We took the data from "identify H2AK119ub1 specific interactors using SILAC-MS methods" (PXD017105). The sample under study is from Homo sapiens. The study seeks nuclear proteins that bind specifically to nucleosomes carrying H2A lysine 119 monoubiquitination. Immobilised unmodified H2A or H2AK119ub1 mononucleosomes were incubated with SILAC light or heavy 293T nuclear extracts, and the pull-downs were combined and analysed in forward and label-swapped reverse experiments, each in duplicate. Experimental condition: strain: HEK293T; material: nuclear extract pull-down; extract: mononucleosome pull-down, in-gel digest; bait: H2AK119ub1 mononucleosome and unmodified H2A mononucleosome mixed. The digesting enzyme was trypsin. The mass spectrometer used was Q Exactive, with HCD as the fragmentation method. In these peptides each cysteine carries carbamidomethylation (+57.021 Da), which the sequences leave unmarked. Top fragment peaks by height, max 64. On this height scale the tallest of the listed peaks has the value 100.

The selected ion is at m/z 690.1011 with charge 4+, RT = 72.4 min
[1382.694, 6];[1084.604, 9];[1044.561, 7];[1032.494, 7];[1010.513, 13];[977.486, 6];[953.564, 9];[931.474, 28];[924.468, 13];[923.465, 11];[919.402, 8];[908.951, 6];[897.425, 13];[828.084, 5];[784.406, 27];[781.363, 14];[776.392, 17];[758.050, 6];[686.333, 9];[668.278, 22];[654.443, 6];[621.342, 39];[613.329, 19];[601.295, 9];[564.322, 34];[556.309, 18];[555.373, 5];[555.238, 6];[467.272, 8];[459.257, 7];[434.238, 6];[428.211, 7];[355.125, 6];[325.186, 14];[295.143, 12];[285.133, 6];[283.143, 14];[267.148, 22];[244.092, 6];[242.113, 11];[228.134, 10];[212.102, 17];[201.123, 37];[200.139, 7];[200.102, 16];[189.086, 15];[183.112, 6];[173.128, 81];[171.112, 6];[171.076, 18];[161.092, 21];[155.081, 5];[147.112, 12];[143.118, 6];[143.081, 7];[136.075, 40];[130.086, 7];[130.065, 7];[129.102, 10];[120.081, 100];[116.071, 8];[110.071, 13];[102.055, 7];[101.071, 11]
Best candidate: TSAQVAVFHLQEIAEDELARDWTK (prob. 90%)
Modified residues: none
Molecular formula: C122H189N33O40
Calculated monoisotopic mass: 2756.3770 Da
Error: -0.6 ppm
Matched intensity: 29%
Bond coverage: 5 of 23
Protein: Zinc finger protein 512B (ZNF512B, Q96KM6)
Protein positions: 685-708
Species: Homo sapiens
Neutral mass: 2756.375 Da
Annotation:
120.081: Imm-F
161.092: a2
171.076: b2-H2O
189.086: b2
110.071: Imm-H
924.468: b9-H2O+i
147.112: y1
101.071: Imm-Q
923.465: b9-H2O
242.113: b3-H2O
129.102: y1-H2O
116.071: y2-NH3^2
130.086: y1-NH3
102.055: Imm-E
908.951: y15^2
977.486: y16^2
434.238: y3